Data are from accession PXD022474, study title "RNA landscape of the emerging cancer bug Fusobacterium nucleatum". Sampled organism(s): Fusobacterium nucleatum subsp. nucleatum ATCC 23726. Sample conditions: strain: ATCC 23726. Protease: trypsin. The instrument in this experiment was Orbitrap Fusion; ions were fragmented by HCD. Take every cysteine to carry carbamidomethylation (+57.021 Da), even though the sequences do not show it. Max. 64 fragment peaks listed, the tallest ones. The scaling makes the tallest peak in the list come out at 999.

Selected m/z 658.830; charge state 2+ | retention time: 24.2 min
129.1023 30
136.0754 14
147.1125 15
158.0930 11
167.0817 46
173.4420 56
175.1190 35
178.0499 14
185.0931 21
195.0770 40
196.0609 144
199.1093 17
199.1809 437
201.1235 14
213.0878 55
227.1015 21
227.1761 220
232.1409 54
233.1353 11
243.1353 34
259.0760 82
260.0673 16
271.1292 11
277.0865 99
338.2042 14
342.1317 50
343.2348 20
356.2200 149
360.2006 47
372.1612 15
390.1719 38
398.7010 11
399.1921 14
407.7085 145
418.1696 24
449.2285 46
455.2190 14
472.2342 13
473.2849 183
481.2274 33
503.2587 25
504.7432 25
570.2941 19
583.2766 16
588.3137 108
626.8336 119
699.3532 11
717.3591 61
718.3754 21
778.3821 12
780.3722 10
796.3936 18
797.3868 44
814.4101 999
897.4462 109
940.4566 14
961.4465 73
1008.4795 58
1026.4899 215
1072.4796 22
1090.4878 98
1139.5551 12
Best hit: LIEM[+15.9949]PEDLQGR
Reliability: confident, 99%
Competing matches: n/a
Backbone bonds with an ion: 9 of 10 | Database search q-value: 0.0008 | Protein: ADP-L-glycero-D-manno-heptose-6-epimerase (hldD, Q8RIA5) | Neutral mass: 1315.645 Da
Ions assigned:
129.1023 30 n/a
136.0754 14 n/a
147.1125 15 n/a
158.0930 11 y1-NH3
167.0817 46 n/a
173.4420 56 n/a
175.1190 35 y1
178.0499 14 n/a
185.0931 21 n/a
195.0770 40 n/a
196.0609 144 n/a
199.1093 17 internal PE-CO
199.1809 437 a2
201.1235 14 n/a
213.0878 55 n/a
227.1015 21 internal PE
227.1761 220 b2
232.1409 54 y2
233.1353 11 n/a
243.1353 34 internal IE
259.0760 82 internal EM[+15.9949]-H2O
260.0673 16 n/a
271.1292 11 n/a
277.0865 99 internal EM[+15.9949]
338.2042 14 n/a
342.1317 50 internal PED
343.2348 20 n/a
356.2200 149 b3
360.2006 47 y3
372.1612 15 internal IEM[+15.9949]-H2O
390.1719 38 internal IEM[+15.9949]
398.7010 11 y7-H2O^2+
399.1921 14 y7-NH3^2+
407.7085 145 y7^2+
418.1696 24 n/a
449.2285 46 y8-CH4SO^2+
455.2190 14 internal PEDL
472.2342 13 n/a
473.2849 183 y4
481.2274 33 y8^2+
503.2587 25 b4
504.7432 25 n/a
570.2941 19 n/a
583.2766 16 internal PEDLQ
588.3137 108 y5
626.8336 119 precursor-CH4SO^2+
699.3532 11 y6-H2O
717.3591 61 y6
718.3754 21 n/a
778.3821 12 n/a
780.3722 10 n/a
796.3936 18 y7-H2O
797.3868 44 y7-NH3
814.4101 999 y7
897.4462 109 y8-CH4SO
940.4566 14 n/a
961.4465 73 y8
1008.4795 58 n/a
1026.4899 215 y9-CH4SO
1072.4796 22 y9-H2O
1090.4878 98 y9
1139.5551 12 n/a